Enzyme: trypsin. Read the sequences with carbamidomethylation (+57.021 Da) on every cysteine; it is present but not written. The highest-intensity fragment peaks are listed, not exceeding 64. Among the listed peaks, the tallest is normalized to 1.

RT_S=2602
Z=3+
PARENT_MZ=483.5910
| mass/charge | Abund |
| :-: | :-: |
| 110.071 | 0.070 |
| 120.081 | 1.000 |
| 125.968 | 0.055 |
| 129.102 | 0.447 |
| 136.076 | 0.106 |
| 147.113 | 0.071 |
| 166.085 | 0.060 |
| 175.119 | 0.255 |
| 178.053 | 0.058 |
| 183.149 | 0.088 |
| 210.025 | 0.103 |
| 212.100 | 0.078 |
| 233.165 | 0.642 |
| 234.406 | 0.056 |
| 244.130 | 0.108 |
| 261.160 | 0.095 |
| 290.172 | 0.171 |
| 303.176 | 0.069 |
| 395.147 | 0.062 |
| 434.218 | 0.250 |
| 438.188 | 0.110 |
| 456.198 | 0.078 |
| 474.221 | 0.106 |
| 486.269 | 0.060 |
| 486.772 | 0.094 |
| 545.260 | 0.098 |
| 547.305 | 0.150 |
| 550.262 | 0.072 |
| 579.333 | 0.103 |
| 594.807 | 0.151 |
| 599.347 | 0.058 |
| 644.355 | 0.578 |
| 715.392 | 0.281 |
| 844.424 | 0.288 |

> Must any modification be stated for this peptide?
No.

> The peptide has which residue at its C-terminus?
R, arginine.

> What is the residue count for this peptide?
Peptide length = 12 residues.

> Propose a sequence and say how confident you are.
FITDKEAPLMQR
Est. probability: 99%
Other possibilities: none

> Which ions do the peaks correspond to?
120.081 (imm. F) | 233.165 (a2+) | 644.355 (y5+) | 715.392 (y6+) | 175.119 (y1+) | 434.218 (y3+) | 594.807 (y10++) | 547.305 (y4+) | 244.130 (internal-DK) | 474.221 (internal-TDKE) | 261.160 (b2+) | 486.772 (y8++) | 303.176 (y2+)